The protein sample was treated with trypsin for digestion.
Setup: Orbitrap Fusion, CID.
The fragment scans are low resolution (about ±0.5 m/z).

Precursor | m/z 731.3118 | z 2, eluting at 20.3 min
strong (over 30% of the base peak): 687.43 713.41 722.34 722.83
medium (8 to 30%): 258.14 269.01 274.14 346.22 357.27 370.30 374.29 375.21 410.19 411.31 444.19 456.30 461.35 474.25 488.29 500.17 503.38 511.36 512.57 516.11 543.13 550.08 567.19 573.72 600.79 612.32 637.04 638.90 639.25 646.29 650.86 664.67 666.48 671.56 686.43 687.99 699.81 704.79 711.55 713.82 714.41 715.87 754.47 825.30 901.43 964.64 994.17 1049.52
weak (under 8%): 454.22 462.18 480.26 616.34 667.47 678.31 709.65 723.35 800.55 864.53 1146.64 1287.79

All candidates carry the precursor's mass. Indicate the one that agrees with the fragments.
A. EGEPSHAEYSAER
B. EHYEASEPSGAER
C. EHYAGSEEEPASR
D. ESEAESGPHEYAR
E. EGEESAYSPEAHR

EGEPSHAEYSAER, labeled A.

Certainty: 99%
What each peak is: 722.34 parent-H2O 2+; 573.72 y_10 2+; 357.27 y_3-H2O; 754.47 y_6; 444.19 y_4-H2O; 1049.52 y_9; 825.30 y_7; 500.17 b_5; 1146.64 y_10